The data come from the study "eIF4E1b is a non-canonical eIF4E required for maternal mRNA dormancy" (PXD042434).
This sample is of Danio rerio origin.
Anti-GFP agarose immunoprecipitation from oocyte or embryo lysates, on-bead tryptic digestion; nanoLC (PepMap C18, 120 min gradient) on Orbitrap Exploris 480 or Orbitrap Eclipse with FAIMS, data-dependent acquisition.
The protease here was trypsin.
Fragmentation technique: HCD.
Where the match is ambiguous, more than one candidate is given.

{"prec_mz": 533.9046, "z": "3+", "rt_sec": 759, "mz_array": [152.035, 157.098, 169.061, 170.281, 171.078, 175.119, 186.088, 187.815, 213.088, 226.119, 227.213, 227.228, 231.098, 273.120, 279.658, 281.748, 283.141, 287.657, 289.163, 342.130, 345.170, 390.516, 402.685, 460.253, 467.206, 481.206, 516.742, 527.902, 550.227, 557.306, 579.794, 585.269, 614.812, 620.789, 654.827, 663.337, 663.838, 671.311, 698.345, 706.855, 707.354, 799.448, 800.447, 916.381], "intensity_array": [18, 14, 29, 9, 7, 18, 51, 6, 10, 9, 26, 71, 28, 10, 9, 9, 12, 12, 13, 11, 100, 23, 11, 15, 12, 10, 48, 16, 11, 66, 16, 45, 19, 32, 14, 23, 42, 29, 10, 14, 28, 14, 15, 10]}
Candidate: EETAHVEDDRENR
ID confidence: high, 99%
Mods: none | Chemical formula: C62H98N22O28 | Calculated monoisotopic mass: 1598.6921 Da | Precursor error: -0.1 ppm | Intensity explained: 41% | Bonds covered: 10 of 12 | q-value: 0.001 | Species: Danio rerio | Neutral mass: 1598.692 Da | Residues the ladder does not order: R10-E11
Matched peaks: 175.119 is y1; 231.098 is a2; 287.657 is y4(2+); 289.163 is y2; 342.130 is b3-H2O; 345.170 is y5(2+); 402.685 is y6(2+); 467.206 is y7(2+); 481.206 is int HVED; 516.742 is y8(2+); 527.902 is parent-H2O(3+); 550.227 is b5-H2O; 585.269 is y9(2+); 620.789 is y10(2+); 671.311 is y11(2+); 916.381 is y7-NH3
Further peaks fit a co-eluting peptide: GQSPANNENKPPTSR [z=3] - 186.088 is b2; 273.120 is b3; 460.253 is y4; 557.306 is y5; 799.448 is y7